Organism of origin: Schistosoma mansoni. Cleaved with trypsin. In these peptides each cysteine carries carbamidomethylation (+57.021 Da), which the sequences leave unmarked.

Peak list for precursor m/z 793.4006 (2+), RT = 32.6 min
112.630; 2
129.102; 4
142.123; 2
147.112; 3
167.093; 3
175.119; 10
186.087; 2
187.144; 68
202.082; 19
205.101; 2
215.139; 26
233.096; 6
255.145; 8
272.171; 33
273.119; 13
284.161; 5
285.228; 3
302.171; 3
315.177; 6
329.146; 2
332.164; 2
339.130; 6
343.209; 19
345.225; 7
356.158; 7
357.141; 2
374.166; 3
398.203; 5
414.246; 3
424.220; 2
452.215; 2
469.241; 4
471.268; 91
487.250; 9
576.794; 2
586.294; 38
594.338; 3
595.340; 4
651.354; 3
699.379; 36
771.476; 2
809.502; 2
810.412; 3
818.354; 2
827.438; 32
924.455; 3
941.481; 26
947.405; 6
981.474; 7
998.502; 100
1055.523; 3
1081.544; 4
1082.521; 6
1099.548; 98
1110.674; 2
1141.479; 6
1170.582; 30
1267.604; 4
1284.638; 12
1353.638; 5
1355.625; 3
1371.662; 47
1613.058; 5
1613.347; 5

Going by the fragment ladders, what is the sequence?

Neutral precursor mass: 1584.787 Da, from m/z 793.4006 at charge 2+.

y series | from C-terminus | start H2O + H+ (19.018):
y1 175.119: +156.101 = R
y2 272.171: +97.052 = P
y3 343.209: +71.038 = A
y4 414.246: +71.037 = A
y5 471.268: +57.022 = G
y6 586.294: +115.026 = D
y7 699.379: +113.085 = L/I
y8 827.438: +128.059 = Q
y9 941.481: +114.043 = N
y10 998.502: +57.021 = G
y11 1099.548: +101.046 = T
y12 1170.582: +71.034 = A
y13 1284.638: +114.056 = N
y14 1371.662: +87.024 = S
Remainder from the last y ion to MH+: 214.13 = a mass that would fit L/I + T

b ladder (N-terminus first), start = proton (1.007):
b2 215.139: +214.132 = a mass that would fit L/I + T
b3 302.171: +87.032 = S
b5 487.250: +185.079 = a mass that would fit A + N, or G + Q

Result: [gap 214.132]SNATGNQLDGAAPR, incomplete where a mass is shown. Mass does not tell L from I, so L stands for either.

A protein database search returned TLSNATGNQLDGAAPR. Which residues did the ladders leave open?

214.132 Da is TL, whose residues add up to 214.132.
Its calculated mass is 1584.786 Da, and the precursor gives 1584.787.

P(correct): 99%
Peaks accounted for: {"175.119": "y1", "186.087": "int NA", "187.144": "a2", "202.082": "int SN", "215.139": "b2", "255.145": "y2-17", "272.171": "y2", "273.119": "int SNA", "284.161": "b3-18", "302.171": "b3", "343.209": "y3", "374.166": "int SNAT", "398.203": "b4-18", "414.246": "y4", "469.241": "b5-18", "471.268": "y5", "487.250": "b5", "576.794": "y12-18^2+", "586.294": "y6", "699.379": "y7", "810.412": "y8-17", "827.438": "y8", "924.455": "y9-17", "941.481": "y9", "981.474": "y10-17", "998.502": "y10", "1081.544": "y11-18", "1082.521": "y11-17", "1099.548": "y11", "1170.582": "y12", "1267.604": "y13-17", "1284.638": "y13", "1371.662": "y14"}